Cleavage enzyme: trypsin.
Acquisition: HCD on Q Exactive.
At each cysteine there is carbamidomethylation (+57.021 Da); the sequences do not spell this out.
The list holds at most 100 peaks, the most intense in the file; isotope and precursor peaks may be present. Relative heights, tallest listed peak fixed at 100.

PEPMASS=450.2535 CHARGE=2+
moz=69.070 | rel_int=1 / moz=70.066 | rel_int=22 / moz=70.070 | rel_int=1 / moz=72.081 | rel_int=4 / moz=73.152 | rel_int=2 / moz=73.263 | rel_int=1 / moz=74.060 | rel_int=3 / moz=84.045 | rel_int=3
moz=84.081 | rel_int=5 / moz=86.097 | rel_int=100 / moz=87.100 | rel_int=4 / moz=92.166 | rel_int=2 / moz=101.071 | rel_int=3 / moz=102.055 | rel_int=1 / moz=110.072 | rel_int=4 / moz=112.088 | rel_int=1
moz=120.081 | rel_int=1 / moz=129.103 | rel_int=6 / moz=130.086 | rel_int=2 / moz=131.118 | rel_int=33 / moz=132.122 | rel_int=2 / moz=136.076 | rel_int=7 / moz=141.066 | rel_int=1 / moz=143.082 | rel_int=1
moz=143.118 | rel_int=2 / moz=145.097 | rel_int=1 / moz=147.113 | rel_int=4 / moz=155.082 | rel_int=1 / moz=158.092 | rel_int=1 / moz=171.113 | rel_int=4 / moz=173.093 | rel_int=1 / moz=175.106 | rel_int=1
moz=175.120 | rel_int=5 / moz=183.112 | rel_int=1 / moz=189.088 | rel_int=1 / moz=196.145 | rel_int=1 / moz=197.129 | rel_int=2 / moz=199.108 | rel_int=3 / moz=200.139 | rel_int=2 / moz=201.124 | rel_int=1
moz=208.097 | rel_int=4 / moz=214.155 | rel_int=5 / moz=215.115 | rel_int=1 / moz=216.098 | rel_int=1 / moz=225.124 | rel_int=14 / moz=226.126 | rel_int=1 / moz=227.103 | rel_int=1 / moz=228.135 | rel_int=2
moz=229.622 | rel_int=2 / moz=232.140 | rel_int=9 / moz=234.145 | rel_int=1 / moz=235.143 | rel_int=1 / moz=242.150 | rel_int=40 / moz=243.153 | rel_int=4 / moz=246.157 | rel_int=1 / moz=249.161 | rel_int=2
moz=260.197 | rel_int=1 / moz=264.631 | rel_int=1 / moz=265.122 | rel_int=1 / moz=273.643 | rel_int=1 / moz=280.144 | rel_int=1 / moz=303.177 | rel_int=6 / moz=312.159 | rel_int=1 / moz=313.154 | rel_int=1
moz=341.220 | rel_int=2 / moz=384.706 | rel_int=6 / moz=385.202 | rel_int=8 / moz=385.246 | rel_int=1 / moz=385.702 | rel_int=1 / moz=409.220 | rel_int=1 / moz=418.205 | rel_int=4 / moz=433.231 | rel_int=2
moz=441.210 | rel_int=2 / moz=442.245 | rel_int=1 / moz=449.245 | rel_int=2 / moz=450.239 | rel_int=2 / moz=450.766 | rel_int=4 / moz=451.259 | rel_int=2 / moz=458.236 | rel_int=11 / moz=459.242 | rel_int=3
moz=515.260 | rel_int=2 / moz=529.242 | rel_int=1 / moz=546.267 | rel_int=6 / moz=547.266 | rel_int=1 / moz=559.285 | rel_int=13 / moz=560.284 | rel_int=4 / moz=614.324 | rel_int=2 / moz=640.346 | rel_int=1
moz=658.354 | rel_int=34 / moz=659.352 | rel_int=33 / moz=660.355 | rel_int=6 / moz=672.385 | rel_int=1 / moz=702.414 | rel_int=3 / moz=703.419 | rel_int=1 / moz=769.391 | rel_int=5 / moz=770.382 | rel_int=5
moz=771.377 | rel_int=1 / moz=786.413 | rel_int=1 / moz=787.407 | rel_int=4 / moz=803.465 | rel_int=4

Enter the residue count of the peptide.
The peptide is 8 residues long.

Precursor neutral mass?
Neutral mass = 2 × (m/z − 1.00728) = 898.492 Da.

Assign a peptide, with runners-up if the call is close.
LQVTPEGR
Posterior probability: 0.99

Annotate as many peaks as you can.
86.097 → imm L/I
242.150 → b2
658.354 → y6
70.066 → imm P
225.124 → b2-NH3
559.285 → y5
458.236 → y4
232.140 → y2
384.706 → y7-H2O(2+)
214.155 → a2
769.391 → y7-NH3
175.120 → y1
171.113 → int(TP-CO)
560.284 → y5 13C
243.153 → b2 13C
72.081 → imm V
87.100 → imm L/I 13C
84.045 → imm E-H2O
101.071 → imm Q
459.242 → y4 13C
199.108 → int(TP)
74.060 → imm T
341.220 → b3
229.622 → y4(2+)
228.135 → int(QV)
441.210 → y4-NH3
200.139 → int(QV-CO)
112.088 → imm R-NH3
102.055 → imm E
786.413 → y7
158.092 → y1-NH3
201.124 → int(VT)
215.115 → y2-NH3
226.126 → b2-NH3 13C
640.346 → y6-H2O
227.103 → int(PE)
280.144 → y5(2+)
183.112 → int(VT-H2O)
Probable second peptide in the scan: IQLQDAGR (2+), giving y3 303.177, y4 418.205, y5 546.267, y6 659.352, y7 787.407